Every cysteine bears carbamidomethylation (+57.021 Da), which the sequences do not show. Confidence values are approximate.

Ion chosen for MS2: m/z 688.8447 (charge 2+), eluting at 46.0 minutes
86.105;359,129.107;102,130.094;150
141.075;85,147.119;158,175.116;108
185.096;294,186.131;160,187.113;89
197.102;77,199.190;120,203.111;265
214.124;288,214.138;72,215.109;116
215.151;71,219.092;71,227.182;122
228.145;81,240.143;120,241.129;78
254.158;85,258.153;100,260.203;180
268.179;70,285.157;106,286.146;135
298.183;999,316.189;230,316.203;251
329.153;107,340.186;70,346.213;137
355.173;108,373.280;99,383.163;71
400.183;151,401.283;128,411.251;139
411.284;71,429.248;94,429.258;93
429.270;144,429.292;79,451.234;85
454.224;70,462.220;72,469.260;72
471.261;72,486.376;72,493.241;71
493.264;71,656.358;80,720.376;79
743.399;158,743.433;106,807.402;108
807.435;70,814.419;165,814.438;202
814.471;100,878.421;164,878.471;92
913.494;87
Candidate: ADVNVASGGLM[Oxidation]AQK - 90%
Chemical formula: C56H97N17O21S | Calculated mass: 1375.6766 Da | Share of listed intensity explained: 11% | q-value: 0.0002
Explained peaks:
346.213,y3
493.241,y4
720.376,y7
807.402,y8
400.183,b4
429.248,y4-CH4SO
814.438,y9-CH4SO
383.163,b4-NH3

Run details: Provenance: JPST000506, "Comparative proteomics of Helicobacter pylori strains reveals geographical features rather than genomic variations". Sample details: organism: Helicobacter pylori. Digestion: trypsin.